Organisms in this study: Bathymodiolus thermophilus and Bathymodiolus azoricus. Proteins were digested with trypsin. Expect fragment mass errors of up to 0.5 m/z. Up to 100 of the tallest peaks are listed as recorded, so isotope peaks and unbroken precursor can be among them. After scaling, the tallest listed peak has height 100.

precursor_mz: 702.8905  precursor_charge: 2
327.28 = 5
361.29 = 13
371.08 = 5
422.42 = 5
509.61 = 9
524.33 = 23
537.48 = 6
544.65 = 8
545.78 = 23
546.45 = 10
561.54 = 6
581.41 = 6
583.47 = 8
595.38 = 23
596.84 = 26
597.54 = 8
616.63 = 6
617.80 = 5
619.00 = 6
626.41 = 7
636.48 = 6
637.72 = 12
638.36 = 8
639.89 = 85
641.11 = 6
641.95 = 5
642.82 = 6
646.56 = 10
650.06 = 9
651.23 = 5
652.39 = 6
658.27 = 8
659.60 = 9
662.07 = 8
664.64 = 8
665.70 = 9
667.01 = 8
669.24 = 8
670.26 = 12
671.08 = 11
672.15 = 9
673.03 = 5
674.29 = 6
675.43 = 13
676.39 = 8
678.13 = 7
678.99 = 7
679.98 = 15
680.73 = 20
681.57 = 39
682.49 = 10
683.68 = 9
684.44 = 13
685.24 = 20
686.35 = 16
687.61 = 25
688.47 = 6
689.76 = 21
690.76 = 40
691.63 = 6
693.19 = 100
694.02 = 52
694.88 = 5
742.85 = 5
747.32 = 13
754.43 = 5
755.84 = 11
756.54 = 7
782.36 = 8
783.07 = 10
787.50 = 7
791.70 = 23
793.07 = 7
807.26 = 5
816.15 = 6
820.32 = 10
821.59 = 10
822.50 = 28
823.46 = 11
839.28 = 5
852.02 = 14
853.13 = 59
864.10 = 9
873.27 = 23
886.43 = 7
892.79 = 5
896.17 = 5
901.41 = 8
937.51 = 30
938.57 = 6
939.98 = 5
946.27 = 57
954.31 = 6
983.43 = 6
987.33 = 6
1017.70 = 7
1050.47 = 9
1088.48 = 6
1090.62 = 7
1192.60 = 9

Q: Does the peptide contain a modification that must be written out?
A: The answer is no.

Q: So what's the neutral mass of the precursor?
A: 1403.766 Da. Working: subtract the proton mass 1.00728 from the m/z, then multiply by 2.

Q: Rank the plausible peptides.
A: LVAALDGLDDKFK
Match confidence: very high
Other possibilities: none in contention

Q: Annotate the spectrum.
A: 327.28: a4; 422.42: y3; 537.48: y4; 583.47: b6; 596.84: y11++; 646.56: y12++; 652.39: y5; 822.50: y7; 823.46: y7 isotope; 937.51: y8; 938.57: y8 isotope; 983.43: b10; 1050.47: y9; 1192.60: y11

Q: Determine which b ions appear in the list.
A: b6 and b10.